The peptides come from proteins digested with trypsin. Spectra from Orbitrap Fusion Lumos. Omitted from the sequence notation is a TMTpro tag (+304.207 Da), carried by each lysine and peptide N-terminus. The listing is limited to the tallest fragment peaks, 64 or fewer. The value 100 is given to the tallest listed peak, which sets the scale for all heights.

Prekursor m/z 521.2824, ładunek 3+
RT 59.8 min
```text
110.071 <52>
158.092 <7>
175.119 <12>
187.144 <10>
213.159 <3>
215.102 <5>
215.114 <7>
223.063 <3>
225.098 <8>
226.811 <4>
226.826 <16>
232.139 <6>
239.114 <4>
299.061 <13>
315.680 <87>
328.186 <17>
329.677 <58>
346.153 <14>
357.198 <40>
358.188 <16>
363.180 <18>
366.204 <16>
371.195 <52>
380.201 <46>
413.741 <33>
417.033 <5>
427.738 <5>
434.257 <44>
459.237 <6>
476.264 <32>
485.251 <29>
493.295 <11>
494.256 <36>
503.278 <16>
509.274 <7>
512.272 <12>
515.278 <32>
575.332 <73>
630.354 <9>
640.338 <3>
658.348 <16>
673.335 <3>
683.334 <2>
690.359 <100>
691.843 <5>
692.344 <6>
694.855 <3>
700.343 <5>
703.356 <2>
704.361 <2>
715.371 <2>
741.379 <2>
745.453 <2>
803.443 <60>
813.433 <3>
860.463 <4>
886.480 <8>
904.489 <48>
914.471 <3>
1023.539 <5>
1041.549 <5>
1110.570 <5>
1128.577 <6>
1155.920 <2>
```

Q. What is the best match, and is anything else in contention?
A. ESHTIDVLMGR (confidence 99%)

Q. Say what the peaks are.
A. imm(H) at 110.071, y1-NH3 at 158.092, y1 at 175.119, internal VL at 213.159, internal DV at 215.102, y2-NH3 at 215.114, internal SH at 225.098, y2 at 232.139, internal HT at 239.114, internal IDV at 328.186, b3^2 at 329.677, y3-NH3 at 346.153, y3 at 363.180, b4-H2O^2 at 371.195, b4^2 at 380.201, b5-H2O^2 at 427.738, b1 at 434.257, y4-NH3 at 459.237, y4 at 476.264, b6-H2O^2 at 485.251, a2 at 493.295, b6^2 at 494.256, b2-H2O at 503.278, y9-H2O^2 at 512.272, precursor-H2O^3 at 515.278, y5 at 575.332, a3 at 630.354, b3-H2O at 640.338, b3 at 658.348, y6-NH3 at 673.335, y6 at 690.359, b4-H2O at 741.379, y7 at 803.443, y8-H2O at 886.480, y8 at 904.489, y9-H2O at 1023.539, y9 at 1041.549, y10-H2O at 1110.570, y10 at 1128.577

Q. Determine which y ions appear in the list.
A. y1, y2, y3, y4, y5, y6, y7, y8, y9 and y10.

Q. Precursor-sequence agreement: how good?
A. The m/z should be 521.2824 in theory, so the error is -0.1 ppm.

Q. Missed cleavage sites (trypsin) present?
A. None.

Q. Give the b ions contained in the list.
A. b1, b3, b4 and b6.